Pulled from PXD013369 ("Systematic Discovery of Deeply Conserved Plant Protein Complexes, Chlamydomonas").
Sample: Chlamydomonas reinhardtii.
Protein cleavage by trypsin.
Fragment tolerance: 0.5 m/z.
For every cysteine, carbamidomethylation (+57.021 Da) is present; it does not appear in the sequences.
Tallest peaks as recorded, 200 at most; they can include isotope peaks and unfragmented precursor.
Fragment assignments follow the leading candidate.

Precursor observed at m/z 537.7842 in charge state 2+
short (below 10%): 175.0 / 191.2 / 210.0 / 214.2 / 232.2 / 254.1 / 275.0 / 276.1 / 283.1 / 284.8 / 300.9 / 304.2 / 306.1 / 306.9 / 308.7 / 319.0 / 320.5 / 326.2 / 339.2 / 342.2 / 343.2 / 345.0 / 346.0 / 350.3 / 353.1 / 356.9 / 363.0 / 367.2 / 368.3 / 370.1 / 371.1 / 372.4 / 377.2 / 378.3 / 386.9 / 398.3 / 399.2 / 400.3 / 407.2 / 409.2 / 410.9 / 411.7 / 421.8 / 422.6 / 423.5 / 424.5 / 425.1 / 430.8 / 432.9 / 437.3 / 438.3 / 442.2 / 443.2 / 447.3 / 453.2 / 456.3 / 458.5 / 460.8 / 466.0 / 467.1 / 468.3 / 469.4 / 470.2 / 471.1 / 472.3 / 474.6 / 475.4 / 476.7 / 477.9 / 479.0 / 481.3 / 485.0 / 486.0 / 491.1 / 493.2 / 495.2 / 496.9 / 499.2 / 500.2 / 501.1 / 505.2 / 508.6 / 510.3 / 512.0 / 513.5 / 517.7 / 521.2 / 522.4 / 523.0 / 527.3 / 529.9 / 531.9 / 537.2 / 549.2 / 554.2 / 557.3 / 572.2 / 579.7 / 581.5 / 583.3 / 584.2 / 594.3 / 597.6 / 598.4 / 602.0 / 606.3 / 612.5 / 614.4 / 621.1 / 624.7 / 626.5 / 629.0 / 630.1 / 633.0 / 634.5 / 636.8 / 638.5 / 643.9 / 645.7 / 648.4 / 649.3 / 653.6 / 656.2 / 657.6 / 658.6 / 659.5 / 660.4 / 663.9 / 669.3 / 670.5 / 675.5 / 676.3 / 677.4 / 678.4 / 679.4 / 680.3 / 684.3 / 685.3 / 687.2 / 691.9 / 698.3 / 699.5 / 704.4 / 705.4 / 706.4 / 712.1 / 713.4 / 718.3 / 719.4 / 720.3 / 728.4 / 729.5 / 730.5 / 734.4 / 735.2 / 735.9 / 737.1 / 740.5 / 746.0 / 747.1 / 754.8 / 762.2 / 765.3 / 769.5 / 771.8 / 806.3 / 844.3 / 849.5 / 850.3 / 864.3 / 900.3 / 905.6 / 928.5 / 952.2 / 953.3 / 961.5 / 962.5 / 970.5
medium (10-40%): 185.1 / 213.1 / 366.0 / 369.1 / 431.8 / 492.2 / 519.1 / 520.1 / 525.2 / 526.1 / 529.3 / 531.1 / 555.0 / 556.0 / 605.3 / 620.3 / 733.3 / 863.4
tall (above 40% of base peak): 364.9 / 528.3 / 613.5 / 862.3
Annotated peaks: 185.1 a2+ | 213.1 b2+ | 306.1 y2+ | 342.2 b3+ | 377.2 y3+ | 378.3 y3+ isotope | 399.2 b4+ | 431.8 y8++ | 470.2 b5+ | 471.1 b5+ isotope | 492.2 y4+ | 493.2 y4+ isotope | 528.3 p-H2O++ | 583.3 b6+ | 584.2 b6+ isotope | 605.3 y5+ | 606.3 y5+ isotope | 676.3 y6+ | 677.4 y6+ isotope | 698.3 b7+ | 733.3 y7+ | 734.4 y7+ isotope | 844.3 y8-H2O+ | 862.3 y8+ | 863.4 y8+ isotope | 900.3 b9+
Assignment: IVEGALDAMR (prob. 99%)
Modified residues: none
Calculated monoisotopic mass: 1073.5539 Da
Explained intensity: 33%
Backbone bonds with an ion: 8 of 9
From protein: Uncharacterized protein (CHLRE_05g234641v5, A0A2K3DSL8)
Measured neutral mass: 1073.554 Da